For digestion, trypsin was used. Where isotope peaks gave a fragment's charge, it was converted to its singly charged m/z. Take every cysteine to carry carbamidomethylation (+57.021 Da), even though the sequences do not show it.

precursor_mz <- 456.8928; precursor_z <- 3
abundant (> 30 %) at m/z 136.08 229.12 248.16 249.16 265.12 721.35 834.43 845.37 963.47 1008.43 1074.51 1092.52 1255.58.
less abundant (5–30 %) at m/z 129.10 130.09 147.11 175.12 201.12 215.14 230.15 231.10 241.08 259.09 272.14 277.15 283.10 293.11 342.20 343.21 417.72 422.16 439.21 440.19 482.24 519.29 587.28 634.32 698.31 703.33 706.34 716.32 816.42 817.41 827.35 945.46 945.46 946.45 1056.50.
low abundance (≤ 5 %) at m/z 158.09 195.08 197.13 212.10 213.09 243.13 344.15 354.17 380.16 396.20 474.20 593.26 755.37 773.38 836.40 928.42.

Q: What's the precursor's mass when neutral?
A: With 1.00728 as the proton mass, (m/z − 1.00728) × 3 = 1367.657 Da.

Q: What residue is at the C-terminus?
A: K, that is, lysine.

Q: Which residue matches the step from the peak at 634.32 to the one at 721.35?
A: Here the gap is 87.03, a match for serine (S) with its residue mass of 87.03.

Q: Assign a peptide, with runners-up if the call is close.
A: LYEELSDRDTK, probability 0.99

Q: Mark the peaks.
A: 136.08 Y immonium; 721.35 y6; 249.16 a2; 963.47 y8; 248.16 y2; 834.43 y7; 1092.52 y9; 265.12 internal-YE-28; 1255.58 y10; 1074.51 y9-18; 293.11 internal-YE; 422.16 internal-YEE; 129.10 y1-18; 231.10 internal-EE-28; 147.11 y1; 259.09 internal-EE; 703.33 y6-18; 519.29 y4; 946.45 y8-17; 482.24 y8(2+); 634.32 y5; 417.72 y7(2+); 277.15 b2; 272.14 internal-DR; 241.08 internal-EE-18; 130.09 y1-17; 817.41 y7-17; 230.15 y2-18; 945.46 y8-18; 215.14 internal-EL-28; 816.42 y7-18; 201.12 internal-LS; 243.13 internal-EL; 474.20 internal-SDRD

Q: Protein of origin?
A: Armadillo repeat-containing protein 6 homolog isoform X1 (LOC113499232, A0A7E5W454, Trichoplusia ni), residues 122 to 132.